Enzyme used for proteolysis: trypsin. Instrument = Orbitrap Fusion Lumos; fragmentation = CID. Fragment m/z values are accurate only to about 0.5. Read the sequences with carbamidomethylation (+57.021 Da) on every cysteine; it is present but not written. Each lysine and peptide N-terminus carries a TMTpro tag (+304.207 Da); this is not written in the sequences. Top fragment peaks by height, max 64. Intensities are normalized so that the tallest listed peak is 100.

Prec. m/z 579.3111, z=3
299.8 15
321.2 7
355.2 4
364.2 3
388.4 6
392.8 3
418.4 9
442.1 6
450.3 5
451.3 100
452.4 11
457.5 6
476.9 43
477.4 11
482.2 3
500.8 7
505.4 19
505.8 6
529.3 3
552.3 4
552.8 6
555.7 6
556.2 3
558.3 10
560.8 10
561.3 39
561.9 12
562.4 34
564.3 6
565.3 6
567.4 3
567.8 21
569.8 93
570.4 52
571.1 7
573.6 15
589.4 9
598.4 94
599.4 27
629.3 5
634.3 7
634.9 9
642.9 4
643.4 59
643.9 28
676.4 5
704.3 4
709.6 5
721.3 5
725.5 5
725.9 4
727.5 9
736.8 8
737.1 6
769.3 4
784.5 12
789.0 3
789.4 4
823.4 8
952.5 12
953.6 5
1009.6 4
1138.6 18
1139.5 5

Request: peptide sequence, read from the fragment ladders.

Precursor m/z = 579.3111, charge = 3+, neutral mass = 1734.911 Da.

The y series goes from the C-terminus, and its starting value is water plus a proton (19.018):
y1 451.3: +432.3 = K(+304.21)
y2 598.4: +147.1 = F
y3 727.5: +129.1 = E
y4 784.5: +57.0 = G
How far from the last y ion to MH+? 951.4 = unidentified residues

From the N-terminus, the b series, with one proton (1.007) as its origin:
b1 418.4: +417.4 = L/I with the terminal +304.21
b2 565.3: +146.9 = perhaps F, or M(+15.99)
b ion 823.4: +258.1 = perhaps E + E
b ion 952.5: +129.1 = E
b ion 1009.6: +57.1 = G
b ion 1138.6: +129.0 = E
MH+ less water exceeds the last b ion by 579.3, corresponding to possibly F + K(+304.21), or K(+304.21) + M(+15.99)

Combined: L[146.9][258.1]EGEFK. These steps give only the mass of each gap. I and L are not distinguished.

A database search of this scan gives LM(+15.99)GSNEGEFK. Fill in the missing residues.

146.9: M(+15.99), 147.035 by calculation
258.1: GSN, 258.096 by calculation
Its calculated mass is 1734.911 Da, and the precursor gives 1734.911.

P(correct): 99%
Labelled peaks: 451.3 (y(1)), 598.4 (y(2)), 569.8 (b(8)++), 643.4 (b(9)++), 476.9 (b(6)++), 599.4 (y(2) M+1), 505.4 (b(7)++ or y(6)-H2O++), 1138.6 (b(8)), 573.6 (prec-H2O+++), 299.8 (y(2)++), 952.5 (b(6)), 784.5 (y(4)), 452.4 (y(1) M+1), 560.8 (b(8)-H2O++), 418.4 (b(1)), 727.5 (y(3)), 823.4 (b(5)), 565.3 (b(2)), 457.5 (y(5)++), 953.6 (b(6) M+1), 1139.5 (b(8) M+1), 1009.6 (b(7)), 392.8 (y(4)++)